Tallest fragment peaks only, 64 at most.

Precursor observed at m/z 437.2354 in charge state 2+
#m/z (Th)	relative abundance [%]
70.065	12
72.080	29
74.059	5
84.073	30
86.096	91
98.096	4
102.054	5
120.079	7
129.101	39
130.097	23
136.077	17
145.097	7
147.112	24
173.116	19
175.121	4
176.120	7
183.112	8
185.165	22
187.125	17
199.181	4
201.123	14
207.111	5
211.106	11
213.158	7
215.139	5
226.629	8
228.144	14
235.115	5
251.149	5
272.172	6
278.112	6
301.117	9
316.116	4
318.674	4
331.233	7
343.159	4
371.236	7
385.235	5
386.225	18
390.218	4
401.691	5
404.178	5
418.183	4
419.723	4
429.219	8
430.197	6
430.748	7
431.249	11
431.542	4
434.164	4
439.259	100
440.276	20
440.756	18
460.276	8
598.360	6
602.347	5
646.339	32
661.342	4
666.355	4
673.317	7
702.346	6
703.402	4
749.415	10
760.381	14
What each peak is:
m/z 86.096: Imm-L/I
m/z 102.054: Imm-E
m/z 129.101: y1-H2O+
m/z 147.112: y1+
m/z 201.123: y2-NH3+
m/z 211.106: b2-NH3+
m/z 331.233: y3+
m/z 343.159: b3+
m/z 460.276: y4+
m/z 646.339: y6+
m/z 760.381: y7+
Plausible peptides:
1) LNDAELAK 98%
PTMs: none
Chemical formula: C37H64N10O14
Monoisotopic mass: 872.4603 Da
Backbone bonds with an ion: 6 of 7
Protein match: Phosphomethylpyrimidine synthase (thiC, A0ABR6V2M2)
Position in protein: 114-121
Taxon: Pseudomonas taiwanensis
Measured neutral mass: 872.456 Da
Residues whose order the peaks leave open: L6-A7

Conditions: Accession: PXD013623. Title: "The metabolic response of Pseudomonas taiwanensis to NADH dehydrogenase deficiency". Sample from Pseudomonas taiwanensis. The study tests whether the three respiratory-chain NADH dehydrogenases of the obligate aerobe Pseudomonas taiwanensis are essential, and how knocking out their genes affects physiology and metabolism. Proteomes of wild type and knockout strains were sampled at early, mid and late exponential growth. The peptides result from digestion with trypsin. Source instrument: 6550 iFunnel Q-TOF LC/MS.